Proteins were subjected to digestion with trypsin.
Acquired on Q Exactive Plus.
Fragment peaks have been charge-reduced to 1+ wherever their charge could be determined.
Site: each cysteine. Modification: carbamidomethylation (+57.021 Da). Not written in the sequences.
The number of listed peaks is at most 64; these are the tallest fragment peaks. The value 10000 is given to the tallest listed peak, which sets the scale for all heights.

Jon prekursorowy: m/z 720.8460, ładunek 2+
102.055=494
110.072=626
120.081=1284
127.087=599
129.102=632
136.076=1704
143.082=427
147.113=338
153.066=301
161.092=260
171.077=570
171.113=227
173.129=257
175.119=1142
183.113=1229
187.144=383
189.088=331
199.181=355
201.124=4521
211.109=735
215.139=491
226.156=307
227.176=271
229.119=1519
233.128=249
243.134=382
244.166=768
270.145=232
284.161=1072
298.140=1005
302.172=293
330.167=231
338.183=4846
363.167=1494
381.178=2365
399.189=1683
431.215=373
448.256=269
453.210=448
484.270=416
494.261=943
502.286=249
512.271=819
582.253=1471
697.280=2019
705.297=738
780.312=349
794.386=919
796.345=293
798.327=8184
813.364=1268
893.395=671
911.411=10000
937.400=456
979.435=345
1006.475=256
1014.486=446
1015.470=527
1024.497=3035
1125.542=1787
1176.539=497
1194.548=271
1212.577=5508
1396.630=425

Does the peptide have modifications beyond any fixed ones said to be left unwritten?
No reportable modification.

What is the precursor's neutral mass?
From (m/z − 1.00728) × 2 we get 1439.677 Da.

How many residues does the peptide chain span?
The peptide is 12 residues long.

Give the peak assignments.
a1 at 102.055; immonium Y at 136.076; int. ST-CO at 161.092; int. ST-H2O at 171.077; y1 at 175.119; int. TL-CO at 187.144; int. ST at 189.088; int. LL-CO at 199.181; a2 at 201.124; b2-H2O at 211.109; int. TL at 215.139; int. LL at 227.176; b2 at 229.119; int. STL-H2O at 284.161; b3-H2O at 298.140; int. STL at 302.172; int. LTD at 330.167; y2 at 338.183; b4-H2O at 399.189; y3 at 453.210; b5-H2O at 512.271; y4 at 582.253; y5 at 697.280; y6-H2O at 780.312; y6 at 798.327; y7-H2O at 893.395; y7 at 911.411; y8 at 1024.497; y9 at 1125.542; y10 at 1212.577

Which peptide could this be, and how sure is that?
1. EVSTLLTDEDYR (confidence 99%)

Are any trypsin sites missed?
The peptide contains none.

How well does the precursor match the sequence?
Since the calculated m/z is 720.8463, the error works out to -0.4 ppm.

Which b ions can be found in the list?
b2.

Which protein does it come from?
3-deoxy-D-manno-octulosonic acid transferase (WP5S18C02_01010, A0A6S5K1R4), residues 379 to 390 (shared; other genes: 8).